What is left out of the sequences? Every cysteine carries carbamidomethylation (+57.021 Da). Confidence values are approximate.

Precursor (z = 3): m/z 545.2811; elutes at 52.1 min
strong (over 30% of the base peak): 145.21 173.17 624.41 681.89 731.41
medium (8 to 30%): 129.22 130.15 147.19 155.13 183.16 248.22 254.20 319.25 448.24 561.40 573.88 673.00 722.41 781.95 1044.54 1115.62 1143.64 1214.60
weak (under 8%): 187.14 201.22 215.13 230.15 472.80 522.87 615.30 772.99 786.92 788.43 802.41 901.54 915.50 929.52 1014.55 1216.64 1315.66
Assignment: ATVDTSDRNILEATK - high
Theoretical neutral mass: 1632.8319 Da | Precursor error: -6.4 ppm | Explained intensity: 83% | Backbone bonds with an ion: 12 of 14 | Protein match: Uncharacterized protein (AB1Y20_008974, A0AB34K2I1) | Location: 222-236
Matched peaks:
147.19  y1
248.22  y2
319.25  y3
448.24  y4
561.40  y5
788.43  y7
472.80  y8++
573.88  y10++
624.41  y11++
681.89  y12++
731.41  y13++
781.95  y14++
173.17  b2
1315.66  b12
129.22  y1-H2O
130.15  y1-NH3
230.15  y2-H2O
615.30  y11-H2O++
673.00  y12-H2O++
722.41  y13-H2O++
772.99  y14-H2O++
155.13  b2-H2O
254.20  b3-H2O
145.21  a2

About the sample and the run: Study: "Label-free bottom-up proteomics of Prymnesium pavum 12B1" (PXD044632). In terms of species, the sample is from Prymnesium parvum. Sample conditions: strain: 12B1; material: lyophilized cell pellet; extract: tryptic peptides (urea/SDS lysate). Digestion of the proteins employed trypsin. How were the spectra acquired? On Orbitrap Fusion, using HCD. MS2 resolution: low (0.5 m/z tolerance).